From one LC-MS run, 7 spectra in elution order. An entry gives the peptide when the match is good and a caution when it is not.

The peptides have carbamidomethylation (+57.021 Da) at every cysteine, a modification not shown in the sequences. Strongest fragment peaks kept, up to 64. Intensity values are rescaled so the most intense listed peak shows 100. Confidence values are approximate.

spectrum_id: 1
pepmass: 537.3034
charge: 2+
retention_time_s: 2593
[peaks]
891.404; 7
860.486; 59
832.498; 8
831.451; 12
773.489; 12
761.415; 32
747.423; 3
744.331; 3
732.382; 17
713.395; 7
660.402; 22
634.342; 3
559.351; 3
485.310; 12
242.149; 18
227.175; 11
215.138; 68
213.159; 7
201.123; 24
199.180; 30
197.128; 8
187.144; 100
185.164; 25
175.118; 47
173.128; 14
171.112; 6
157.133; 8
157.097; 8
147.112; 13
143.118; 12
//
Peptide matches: unassigned

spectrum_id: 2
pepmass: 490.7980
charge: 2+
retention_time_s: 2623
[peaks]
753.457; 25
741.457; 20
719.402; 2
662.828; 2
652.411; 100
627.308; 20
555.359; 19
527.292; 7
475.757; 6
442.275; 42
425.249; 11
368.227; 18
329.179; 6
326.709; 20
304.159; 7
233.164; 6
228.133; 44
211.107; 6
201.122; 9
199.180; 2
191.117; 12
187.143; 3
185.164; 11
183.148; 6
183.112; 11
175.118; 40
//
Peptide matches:
- LNTPIGPLR (strong, 90%)
Interpreted peaks: 175.118 y(1), 211.107 b(2)-NH3, 228.133 b(2), 326.709 y(6)++, 329.179 b(3), 368.227 y(3)-NH3, 425.249 y(4)-NH3, 442.275 y(4), 555.359 y(5), 652.411 y(6), 753.457 y(7)

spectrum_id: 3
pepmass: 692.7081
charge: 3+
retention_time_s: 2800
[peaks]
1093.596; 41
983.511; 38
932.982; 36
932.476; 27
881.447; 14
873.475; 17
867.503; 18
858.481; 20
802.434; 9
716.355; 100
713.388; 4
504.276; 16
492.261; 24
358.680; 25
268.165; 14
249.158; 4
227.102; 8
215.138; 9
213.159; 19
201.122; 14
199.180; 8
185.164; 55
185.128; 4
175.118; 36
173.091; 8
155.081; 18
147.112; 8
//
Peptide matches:
- VIAQLRGEPEPGLPDVTER (strong, 90%)
Interpreted peaks: 155.081 int PG, 175.118 y(1), 185.128 int IA, 185.164 a(2), 201.122 int VT, 213.159 b(2), 227.102 int EP, 268.165 int PGL, 358.680 y(6)++, 492.261 y(9)++, 504.276 y(4), 716.355 y(6), 867.503 b(8), 932.476 y(17)++, 932.982 y(17)++ M+1, 983.511 y(9), 1093.596 b(10)

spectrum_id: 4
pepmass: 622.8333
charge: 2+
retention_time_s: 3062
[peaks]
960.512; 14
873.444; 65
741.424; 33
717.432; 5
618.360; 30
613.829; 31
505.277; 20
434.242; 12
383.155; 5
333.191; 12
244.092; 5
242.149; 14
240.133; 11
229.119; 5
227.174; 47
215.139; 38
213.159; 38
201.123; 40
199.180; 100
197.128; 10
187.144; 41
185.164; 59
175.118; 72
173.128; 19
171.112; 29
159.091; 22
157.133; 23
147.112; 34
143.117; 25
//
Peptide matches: no reliable match

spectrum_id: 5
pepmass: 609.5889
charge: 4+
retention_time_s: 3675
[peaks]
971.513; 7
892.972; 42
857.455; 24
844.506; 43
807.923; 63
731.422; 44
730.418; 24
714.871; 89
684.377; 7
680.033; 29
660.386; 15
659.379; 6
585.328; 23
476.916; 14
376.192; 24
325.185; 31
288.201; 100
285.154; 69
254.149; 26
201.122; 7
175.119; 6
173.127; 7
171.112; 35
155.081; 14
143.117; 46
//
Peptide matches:
- GINLPGVAVSVPALSEKDREDLR (strong, 90%)
Interpreted peaks: 143.117 a(2), 155.081 int PG, 171.112 b(2), 173.127 int LS-CO, 175.119 y(1), 201.122 int LS, 254.149 int PGV, 285.154 b(3), 288.201 y(2), 325.185 int NLP, 476.916 y(12)+++, 680.033 y(19)+++, 714.871 y(12)++, 807.923 y(14)++, 857.455 y(15)++, 892.972 y(16)++

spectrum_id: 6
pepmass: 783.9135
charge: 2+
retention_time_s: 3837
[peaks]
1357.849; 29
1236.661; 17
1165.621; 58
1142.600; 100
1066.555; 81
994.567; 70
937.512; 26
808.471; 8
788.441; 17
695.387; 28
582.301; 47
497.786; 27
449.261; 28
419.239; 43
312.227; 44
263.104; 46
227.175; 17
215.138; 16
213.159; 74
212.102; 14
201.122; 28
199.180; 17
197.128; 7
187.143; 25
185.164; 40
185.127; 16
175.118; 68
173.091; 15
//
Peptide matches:
- ATGTAVEEIIYPFR (very strong, 99%)
Interpreted peaks: 173.091 b(2), 175.118 y(1), 199.180 int II-CO, 212.102 b(3)-H2O, 227.175 int II, 419.239 y(3), 582.301 y(4), 695.387 y(5), 808.471 y(6), 937.512 y(7), 1066.555 y(8), 1165.621 y(9), 1236.661 y(10)

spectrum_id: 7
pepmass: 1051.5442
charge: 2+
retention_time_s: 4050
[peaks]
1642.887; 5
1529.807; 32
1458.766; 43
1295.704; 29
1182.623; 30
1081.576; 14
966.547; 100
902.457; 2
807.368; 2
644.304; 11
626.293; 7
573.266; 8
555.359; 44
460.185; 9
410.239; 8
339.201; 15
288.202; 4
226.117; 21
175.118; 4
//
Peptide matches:
- M(+15.99)SPQLAYLTDPWQPAVLR (very strong, 99%)
Interpreted peaks: 175.118 y(1), 226.117 int PQ, 288.202 y(2), 339.201 int PQL, 410.239 int PQLA, 460.185 b(4), 555.359 y(5), 573.266 b(5), 626.293 b(6)-H2O, 644.304 b(6), 807.368 b(7), 966.547 y(8), 1081.576 y(9), 1182.623 y(10), 1295.704 y(11), 1458.766 y(12), 1529.807 y(13), 1642.887 y(14)

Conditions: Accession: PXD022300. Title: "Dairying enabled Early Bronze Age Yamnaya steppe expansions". Sample conditions: organism: Homo sapiens; material: dental calculus (ancient). Proteins were subjected to digestion with trypsin. Spectrometer: Q Exactive HF.